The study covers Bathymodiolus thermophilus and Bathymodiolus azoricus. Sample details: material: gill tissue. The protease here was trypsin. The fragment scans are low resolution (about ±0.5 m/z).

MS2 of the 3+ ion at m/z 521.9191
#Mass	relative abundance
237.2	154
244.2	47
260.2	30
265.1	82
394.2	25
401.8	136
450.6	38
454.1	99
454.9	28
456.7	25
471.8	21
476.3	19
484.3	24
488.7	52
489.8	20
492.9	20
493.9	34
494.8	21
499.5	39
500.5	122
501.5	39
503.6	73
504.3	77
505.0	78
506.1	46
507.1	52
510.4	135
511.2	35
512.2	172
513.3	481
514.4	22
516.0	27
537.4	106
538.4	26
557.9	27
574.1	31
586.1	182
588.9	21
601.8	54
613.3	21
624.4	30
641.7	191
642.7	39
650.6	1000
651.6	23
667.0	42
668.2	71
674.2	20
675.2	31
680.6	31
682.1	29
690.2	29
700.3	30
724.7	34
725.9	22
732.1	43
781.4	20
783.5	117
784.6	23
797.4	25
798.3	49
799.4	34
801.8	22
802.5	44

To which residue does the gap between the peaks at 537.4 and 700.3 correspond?
The step is 162.9; tyrosine (Y) has residue mass 163.1 and matches it.

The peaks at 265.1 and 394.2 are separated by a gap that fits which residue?
A gap of 129.1 fits glutamate (E), residue mass 129.0.

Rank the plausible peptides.
TYELDKNYSQFR
Estimated probability: 99%

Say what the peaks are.
537.4 → y4+
700.3 → y5+
586.1 → y9++
650.6 → y10++
265.1 → b2+
394.2 → b3+
237.2 → a2+
538.4 → y4+ iso1

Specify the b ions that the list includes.
b2 and b3.

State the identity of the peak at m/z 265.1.
m/z 265.1: b2+, the first 2 residues (TY), charge 1+.

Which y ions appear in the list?
y4, y5, y9 and y10.